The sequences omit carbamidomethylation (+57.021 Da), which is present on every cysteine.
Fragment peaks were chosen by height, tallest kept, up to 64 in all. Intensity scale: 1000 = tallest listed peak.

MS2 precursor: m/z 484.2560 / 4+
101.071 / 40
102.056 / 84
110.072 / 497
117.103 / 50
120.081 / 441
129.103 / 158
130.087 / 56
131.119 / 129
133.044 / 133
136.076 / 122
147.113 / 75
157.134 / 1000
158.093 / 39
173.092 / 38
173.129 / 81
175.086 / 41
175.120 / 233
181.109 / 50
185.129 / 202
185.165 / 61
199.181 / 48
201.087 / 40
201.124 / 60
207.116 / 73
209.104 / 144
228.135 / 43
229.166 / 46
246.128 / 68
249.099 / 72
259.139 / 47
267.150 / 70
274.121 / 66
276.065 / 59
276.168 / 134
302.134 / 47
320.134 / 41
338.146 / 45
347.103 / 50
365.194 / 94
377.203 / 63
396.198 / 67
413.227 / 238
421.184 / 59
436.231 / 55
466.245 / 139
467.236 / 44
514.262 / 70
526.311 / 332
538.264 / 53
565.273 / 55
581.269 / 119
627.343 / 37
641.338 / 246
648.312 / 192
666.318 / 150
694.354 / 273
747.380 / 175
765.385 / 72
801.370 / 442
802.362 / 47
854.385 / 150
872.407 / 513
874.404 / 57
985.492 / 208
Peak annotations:
- imm(Q), 101.071
- imm(E), 102.056
- imm(H), 110.072
- imm(C(cam)), 133.044
- a2, 157.134
- y1-NH3, 158.093
- internal-AE-CO, 173.092
- internal-TV-CO, 173.129
- y1, 175.120
- internal-HA-CO, 181.109
- b2, 185.129
- internal-AE, 201.087
- internal-TV, 201.124
- y3^2+, 207.116
- internal-HA, 209.104
- internal-VQ, 228.135
- y2-NH3, 259.139
- internal-CD, 276.065
- y2, 276.168
- internal-AET, 302.134
- internal-HAE-H2O, 320.134
- internal-HAE, 338.146
- internal-ACD, 347.103
- internal-VQH, 365.194
- y3-NH3, 396.198
- y3, 413.227
- internal-VQHA, 436.231
- y4, 526.311
- y5, 641.338
- y6, 801.370
- y7, 872.407
- y8, 985.492
Call: AIVQHAETVIACDIHTR (0.99)
Chemical formula: C82H136N26O26S
Precursor error: +5.6 ppm
Explained intensity: 62%
Bonds covered: 9 of 16
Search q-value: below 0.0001
Protein match: F420-0--gamma-glutamyl ligase (FUT82_04200, A0A0B7GWU1)
Precursor neutral mass: 1932.995 Da

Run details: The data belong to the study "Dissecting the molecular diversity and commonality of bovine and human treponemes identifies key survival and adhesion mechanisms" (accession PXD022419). Digestion enzyme: trypsin. Mass spectrometer used: Q Exactive.